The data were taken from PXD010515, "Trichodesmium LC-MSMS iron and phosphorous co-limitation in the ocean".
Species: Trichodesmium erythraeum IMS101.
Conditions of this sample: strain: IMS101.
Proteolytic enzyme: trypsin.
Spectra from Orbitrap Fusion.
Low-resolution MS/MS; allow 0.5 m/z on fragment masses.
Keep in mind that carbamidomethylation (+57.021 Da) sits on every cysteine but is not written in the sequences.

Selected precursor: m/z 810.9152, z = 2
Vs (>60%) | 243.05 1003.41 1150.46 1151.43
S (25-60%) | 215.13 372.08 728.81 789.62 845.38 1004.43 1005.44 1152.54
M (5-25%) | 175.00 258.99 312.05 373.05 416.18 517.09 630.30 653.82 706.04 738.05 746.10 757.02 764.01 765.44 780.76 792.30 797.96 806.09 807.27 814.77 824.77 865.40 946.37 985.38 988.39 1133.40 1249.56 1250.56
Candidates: {"LEEVFGTTNLEVNR": 0.99}
Monoisotopic mass: 1619.8155 Da
Error: +0.2 ppm
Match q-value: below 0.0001
Protein match: Uncharacterized protein (Tery_0196, Q119Y9)
Protein positions: 81-94
Taxon: Trichodesmium erythraeum
Explained peaks: 175.00 (y1); 517.09 (y4); 630.30 (y5); 845.38 (y7); 946.37 (y8); 1003.41 (y9); 1150.46 (y10); 1249.56 (y11); 243.05 (b2); 372.08 (b3); 985.38 (y9-18); 1133.40 (y10-17); 215.13 (a2); 373.05 (b3+i); 1004.43 (y9+i); 1151.43 (y10+i); 1250.56 (y11+i)